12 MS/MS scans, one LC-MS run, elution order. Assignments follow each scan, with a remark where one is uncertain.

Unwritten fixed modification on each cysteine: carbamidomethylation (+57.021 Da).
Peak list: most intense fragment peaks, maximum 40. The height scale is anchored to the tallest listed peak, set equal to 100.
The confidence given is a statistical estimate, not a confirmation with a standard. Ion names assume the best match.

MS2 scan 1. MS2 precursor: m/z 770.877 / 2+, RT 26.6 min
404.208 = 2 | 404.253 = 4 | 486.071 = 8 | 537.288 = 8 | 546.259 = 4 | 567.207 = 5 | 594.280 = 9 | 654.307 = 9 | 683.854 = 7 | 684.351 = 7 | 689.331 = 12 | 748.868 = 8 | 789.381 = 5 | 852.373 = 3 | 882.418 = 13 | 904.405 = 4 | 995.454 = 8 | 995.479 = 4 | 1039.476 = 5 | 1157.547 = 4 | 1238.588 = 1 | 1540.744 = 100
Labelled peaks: 404.253 -> y4, 882.418 -> y8, 1238.588 -> y11, 683.854 -> y12^2, 546.259 -> b5, 654.307 -> b12^2, 1540.744 -> precursor, 684.351 -> y12^2 iso1
Ranked matches:
- SSKENIEDYAAVSK [90%]

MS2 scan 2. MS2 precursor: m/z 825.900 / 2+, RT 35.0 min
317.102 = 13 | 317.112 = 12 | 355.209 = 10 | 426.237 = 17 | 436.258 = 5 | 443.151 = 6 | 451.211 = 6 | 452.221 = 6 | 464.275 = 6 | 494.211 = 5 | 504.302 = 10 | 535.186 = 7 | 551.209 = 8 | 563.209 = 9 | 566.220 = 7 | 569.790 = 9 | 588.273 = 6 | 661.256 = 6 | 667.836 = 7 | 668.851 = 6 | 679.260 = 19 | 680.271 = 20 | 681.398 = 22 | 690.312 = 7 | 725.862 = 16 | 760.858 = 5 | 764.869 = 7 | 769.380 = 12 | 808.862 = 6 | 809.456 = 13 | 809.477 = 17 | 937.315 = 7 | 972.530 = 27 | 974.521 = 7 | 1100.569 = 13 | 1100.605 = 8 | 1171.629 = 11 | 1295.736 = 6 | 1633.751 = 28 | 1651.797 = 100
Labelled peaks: 355.209 -> y3, 681.398 -> y7, 809.456 -> y8, 972.530 -> y9, 1100.569 -> y10, 1171.629 -> y11, 667.836 -> y12^2, 317.112 -> b3, 551.209 -> b5, 679.260 -> b6, 661.256 -> b6-H2O
Ranked matches:
- NSDYAQYQAAIAAHK [99%]

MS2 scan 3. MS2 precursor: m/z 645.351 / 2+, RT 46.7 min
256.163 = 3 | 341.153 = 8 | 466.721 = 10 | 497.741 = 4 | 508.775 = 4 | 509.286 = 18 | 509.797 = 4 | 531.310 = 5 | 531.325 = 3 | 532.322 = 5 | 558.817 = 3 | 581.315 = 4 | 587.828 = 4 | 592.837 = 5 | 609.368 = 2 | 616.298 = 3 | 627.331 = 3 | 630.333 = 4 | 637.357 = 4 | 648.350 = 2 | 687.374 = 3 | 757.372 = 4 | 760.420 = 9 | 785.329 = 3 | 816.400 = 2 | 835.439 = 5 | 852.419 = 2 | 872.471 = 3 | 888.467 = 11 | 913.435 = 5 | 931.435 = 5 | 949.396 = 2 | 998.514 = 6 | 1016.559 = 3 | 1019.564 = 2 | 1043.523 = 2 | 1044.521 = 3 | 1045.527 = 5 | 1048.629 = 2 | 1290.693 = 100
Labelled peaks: 531.310 -> y5, 888.467 -> y8, 1016.559 -> y9, 508.775 -> y9^2, 816.400 -> b8, 931.435 -> b9, 1044.521 -> b10, 592.837 -> y11-H2O^2, 913.435 -> b9-H2O
Ranked matches:
- SSVKEDLGDLVK [99%]

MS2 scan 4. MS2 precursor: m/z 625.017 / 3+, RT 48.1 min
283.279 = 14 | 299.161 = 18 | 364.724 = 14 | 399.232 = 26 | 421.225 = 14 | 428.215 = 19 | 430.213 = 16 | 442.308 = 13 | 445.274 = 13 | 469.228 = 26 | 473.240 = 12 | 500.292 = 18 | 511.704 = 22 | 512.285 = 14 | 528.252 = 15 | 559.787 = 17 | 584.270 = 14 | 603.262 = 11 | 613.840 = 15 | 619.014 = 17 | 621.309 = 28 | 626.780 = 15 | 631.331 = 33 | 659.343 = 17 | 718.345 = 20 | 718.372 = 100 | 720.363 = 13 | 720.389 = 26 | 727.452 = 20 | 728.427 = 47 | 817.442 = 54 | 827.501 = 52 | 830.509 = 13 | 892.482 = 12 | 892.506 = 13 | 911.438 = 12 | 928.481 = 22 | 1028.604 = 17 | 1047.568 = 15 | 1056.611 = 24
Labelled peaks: 445.274 -> y4, 631.331 -> y6, 718.372 -> y7, 817.442 -> y8, 442.308 -> b4, 728.427 -> b7, 364.724 -> b7^2, 827.501 -> b8, 1056.611 -> b10, 928.481 -> y9-NH3, 1028.604 -> a10, 619.014 -> precursor-H2O^3, 428.215 -> internal-ENLA
Ranked matches:
- KTLVTNAVTQVSGENLAK [90%]

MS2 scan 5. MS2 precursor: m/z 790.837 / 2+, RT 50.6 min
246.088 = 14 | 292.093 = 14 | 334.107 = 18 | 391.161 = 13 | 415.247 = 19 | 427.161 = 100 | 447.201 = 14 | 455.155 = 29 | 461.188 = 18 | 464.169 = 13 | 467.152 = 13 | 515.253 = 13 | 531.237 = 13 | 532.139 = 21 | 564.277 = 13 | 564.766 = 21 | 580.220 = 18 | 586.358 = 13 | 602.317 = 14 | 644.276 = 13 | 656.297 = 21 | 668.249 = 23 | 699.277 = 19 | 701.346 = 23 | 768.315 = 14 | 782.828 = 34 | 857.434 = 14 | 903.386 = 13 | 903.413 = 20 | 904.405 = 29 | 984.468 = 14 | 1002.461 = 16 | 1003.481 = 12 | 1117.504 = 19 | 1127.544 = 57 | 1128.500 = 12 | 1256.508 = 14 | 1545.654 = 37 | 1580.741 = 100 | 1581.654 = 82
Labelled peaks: 701.346 -> y5, 903.413 -> y7, 1002.461 -> y8, 1117.504 -> y9, 246.088 -> b2, 464.169 -> b4, 984.468 -> y8-H2O
Ranked matches:
- MNAM(+15.99)DVSDVYYEK [85%]

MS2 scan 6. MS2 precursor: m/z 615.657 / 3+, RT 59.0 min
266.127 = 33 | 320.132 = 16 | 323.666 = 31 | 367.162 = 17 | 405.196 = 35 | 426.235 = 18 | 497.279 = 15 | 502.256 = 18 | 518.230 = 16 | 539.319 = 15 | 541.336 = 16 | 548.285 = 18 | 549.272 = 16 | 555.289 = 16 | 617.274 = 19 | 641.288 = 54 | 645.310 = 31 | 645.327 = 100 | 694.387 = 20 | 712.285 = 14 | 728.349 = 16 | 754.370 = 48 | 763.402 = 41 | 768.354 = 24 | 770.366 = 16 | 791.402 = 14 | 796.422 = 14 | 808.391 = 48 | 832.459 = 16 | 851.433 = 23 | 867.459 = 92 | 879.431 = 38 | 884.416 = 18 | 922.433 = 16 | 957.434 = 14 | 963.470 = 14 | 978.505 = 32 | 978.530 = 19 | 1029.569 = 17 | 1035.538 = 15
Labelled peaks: 548.285 -> y5, 645.327 -> y6, 808.391 -> y7, 879.431 -> y8, 978.505 -> y9, 641.288 -> b6, 754.370 -> b7, 867.459 -> b8, 266.127 -> y5-NH3^2, 426.235 -> internal-PTNL, 539.319 -> internal-PTNLL
Ranked matches:
- AEQPTNLLVAYPNSTAR [90%]

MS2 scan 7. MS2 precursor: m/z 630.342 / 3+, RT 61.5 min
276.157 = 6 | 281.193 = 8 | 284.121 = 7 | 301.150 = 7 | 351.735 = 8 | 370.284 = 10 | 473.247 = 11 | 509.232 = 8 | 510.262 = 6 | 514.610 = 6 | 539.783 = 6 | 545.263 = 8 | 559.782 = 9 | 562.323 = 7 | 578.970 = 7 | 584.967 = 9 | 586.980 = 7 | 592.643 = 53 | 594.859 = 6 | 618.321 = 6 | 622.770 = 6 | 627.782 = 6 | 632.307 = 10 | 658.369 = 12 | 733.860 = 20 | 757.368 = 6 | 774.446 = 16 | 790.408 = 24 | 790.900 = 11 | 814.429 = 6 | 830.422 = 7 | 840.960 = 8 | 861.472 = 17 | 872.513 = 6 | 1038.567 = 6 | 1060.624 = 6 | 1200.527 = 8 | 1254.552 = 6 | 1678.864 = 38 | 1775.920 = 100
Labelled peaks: 658.369 -> y6, 1254.552 -> y11, 627.782 -> y11^2, 733.860 -> y13^2, 790.408 -> y14^2, 1678.864 -> y15, 1775.920 -> y16, 592.643 -> y16^3
Ranked matches:
- IPVLVIHDNDDPEVSVK [90%]

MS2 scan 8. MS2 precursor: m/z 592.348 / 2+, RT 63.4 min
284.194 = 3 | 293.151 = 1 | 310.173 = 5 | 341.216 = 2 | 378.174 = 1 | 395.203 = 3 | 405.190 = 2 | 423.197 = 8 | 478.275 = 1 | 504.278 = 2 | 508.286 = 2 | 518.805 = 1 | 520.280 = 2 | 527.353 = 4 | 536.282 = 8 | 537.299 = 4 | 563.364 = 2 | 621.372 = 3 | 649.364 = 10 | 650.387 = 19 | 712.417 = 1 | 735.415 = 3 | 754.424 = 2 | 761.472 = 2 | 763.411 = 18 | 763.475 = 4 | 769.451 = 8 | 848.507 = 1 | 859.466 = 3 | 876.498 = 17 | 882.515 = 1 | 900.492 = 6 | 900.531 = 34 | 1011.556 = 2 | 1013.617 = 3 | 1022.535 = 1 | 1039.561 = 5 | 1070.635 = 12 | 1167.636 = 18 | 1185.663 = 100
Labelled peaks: 527.353 -> y5, 769.451 -> y8, 900.492 -> y9, 284.194 -> b3
Ranked matches:
- GLIMGNAPAVLK [90%]

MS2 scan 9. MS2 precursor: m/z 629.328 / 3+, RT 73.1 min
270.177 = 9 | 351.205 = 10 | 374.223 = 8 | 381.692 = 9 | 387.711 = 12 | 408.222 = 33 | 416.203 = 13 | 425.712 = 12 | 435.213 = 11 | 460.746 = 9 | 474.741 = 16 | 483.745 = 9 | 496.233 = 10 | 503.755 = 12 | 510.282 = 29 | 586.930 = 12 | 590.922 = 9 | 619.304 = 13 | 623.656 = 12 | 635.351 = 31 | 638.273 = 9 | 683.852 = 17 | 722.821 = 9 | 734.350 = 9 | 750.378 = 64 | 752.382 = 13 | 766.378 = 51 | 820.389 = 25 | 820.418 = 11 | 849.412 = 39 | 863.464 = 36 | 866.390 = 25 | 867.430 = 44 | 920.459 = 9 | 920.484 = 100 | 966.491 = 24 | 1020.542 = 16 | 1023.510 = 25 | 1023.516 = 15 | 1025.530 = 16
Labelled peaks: 351.205 -> y3, 408.222 -> y4, 635.351 -> y6, 750.378 -> y7, 863.464 -> y8, 920.484 -> y9, 460.746 -> y9^2, 510.282 -> y10^2, 619.304 -> b5, 766.378 -> b6, 867.430 -> b7, 966.491 -> b8, 483.745 -> b8^2, 1023.516 -> b9, 849.412 -> b7-H2O, 474.741 -> b8-H2O^2, 503.755 -> b9-NH3^2, 623.656 -> precursor-NH3^3
Ranked matches:
- KPYTEFTVGLDNLGFGK [99%]

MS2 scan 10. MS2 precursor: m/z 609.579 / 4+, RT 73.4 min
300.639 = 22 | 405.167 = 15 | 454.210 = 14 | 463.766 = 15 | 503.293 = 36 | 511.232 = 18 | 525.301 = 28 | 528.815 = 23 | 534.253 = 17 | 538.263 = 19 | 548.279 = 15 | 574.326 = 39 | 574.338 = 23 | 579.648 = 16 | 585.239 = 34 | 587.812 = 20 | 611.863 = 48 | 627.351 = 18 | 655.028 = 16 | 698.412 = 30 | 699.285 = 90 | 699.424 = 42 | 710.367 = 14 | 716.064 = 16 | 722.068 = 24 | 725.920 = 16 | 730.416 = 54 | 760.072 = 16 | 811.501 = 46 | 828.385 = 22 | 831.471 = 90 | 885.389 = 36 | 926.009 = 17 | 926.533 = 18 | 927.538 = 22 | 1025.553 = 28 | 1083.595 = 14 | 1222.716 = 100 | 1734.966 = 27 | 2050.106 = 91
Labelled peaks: 811.501 -> y9, 926.533 -> y10, 463.766 -> y10^2, 1222.716 -> y13, 611.863 -> y13^2, 725.920 -> y15^2, 1734.966 -> y17, 655.028 -> y19^3, 2050.106 -> y20, 1025.553 -> y20^2, 525.301 -> internal-PAKDI
Ranked matches:
- ASNLSDIHFIDPAKDIGGGLIGPK [90%]
Apparently also in the isolation window: HNFGENVSLTGVAGGTIR (3+), giving 503.293 -> y5, 585.239 -> b5, 699.285 -> b6, 831.471 -> y9, 885.389 -> b8

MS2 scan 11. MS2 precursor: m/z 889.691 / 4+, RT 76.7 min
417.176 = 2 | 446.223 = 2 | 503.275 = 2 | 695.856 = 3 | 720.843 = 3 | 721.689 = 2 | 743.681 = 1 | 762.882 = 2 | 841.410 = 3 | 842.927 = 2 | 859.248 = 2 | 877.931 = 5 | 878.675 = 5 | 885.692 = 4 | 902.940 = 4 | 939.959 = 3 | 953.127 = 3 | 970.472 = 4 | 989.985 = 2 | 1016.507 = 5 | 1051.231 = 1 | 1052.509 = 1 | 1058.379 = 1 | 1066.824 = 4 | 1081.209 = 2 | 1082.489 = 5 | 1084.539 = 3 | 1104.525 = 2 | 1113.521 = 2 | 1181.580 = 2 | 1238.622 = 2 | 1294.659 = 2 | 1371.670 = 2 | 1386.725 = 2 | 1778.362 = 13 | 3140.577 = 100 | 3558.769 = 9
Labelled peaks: 902.940 -> y16^2, 1016.507 -> y19^2, 446.223 -> b4, 1238.622 -> b11, 762.882 -> b14^2, 1084.539 -> b21^2, 1371.670 -> y12-NH3
Ranked matches:
- STKEPASHWITGTQGVAPGFDPLQMMIDEAGKR [60%]

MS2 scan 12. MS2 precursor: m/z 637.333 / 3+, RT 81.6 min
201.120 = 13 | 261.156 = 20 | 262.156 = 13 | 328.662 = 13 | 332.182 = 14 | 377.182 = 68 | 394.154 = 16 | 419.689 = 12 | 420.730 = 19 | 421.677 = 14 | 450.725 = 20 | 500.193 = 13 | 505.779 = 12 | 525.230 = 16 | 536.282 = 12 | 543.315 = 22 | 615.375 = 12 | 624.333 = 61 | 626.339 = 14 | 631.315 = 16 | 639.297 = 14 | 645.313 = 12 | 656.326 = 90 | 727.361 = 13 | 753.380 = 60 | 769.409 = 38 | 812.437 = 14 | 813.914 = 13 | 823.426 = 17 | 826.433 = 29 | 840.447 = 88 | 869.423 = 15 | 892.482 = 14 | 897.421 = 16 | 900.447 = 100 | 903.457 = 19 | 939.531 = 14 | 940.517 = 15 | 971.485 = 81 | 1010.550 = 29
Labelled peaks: 261.156 -> y3, 624.333 -> y6, 753.380 -> y7, 900.447 -> y8, 450.725 -> y8^2, 971.485 -> y9, 656.326 -> b6, 769.409 -> b7, 840.447 -> b8, 1010.550 -> b10, 525.230 -> b5-H2O, 639.297 -> b6-NH3, 823.426 -> b8-NH3
Ranked matches:
- LANDEILAVAFEYTVGGK [90%]

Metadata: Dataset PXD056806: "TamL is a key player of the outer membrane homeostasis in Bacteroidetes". The sample originates from Flavobacterium johnsoniae. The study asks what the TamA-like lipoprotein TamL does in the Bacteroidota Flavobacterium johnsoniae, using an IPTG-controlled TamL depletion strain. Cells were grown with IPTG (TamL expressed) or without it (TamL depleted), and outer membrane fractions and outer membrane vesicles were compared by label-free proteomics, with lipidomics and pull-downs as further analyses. Protease for the digest: trypsin. Tandem mass spectra were obtained on timsTOF Pro.